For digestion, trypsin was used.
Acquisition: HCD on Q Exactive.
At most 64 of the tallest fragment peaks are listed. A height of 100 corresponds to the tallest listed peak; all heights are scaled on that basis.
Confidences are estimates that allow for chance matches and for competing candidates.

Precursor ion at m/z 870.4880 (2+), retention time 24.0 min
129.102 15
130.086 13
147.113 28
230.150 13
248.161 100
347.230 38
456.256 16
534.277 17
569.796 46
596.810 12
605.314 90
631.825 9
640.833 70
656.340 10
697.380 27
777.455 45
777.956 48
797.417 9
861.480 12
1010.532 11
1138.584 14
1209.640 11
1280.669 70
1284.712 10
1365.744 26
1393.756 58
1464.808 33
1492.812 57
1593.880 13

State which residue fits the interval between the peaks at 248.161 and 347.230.
A gap of 99.069 fits valine (V), residue mass 99.068.

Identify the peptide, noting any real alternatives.
GELRPLQSEGAAALVTK
Reliability: 99%

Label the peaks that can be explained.
147.113 (y(1)) | 248.161 (y(2)) | 347.230 (y(3)) | 1284.712 (y(13)) | 777.455 (y(15)(2+)) | 456.256 (b(4)) | 1010.532 (b(9)) | 534.277 (b(10)(2+)) | 1138.584 (b(11)) | 569.796 (b(11)(2+)) | 605.314 (b(12)(2+)) | 1280.669 (b(13)) | 640.833 (b(13)(2+)) | 1393.756 (b(14)) | 697.380 (b(14)(2+)) | 1492.812 (b(15)) | 1593.880 (b(16)) | 129.102 (y(1)-H2O) | 130.086 (y(1)-NH3) | 230.150 (y(2)-H2O) | 596.810 (b(12)-NH3(2+)) | 631.825 (b(13)-H2O(2+)) | 1365.744 (a(14)) | 861.480 (precursor-H2O(2+)) | 777.956 (y(15)(2+) isotope)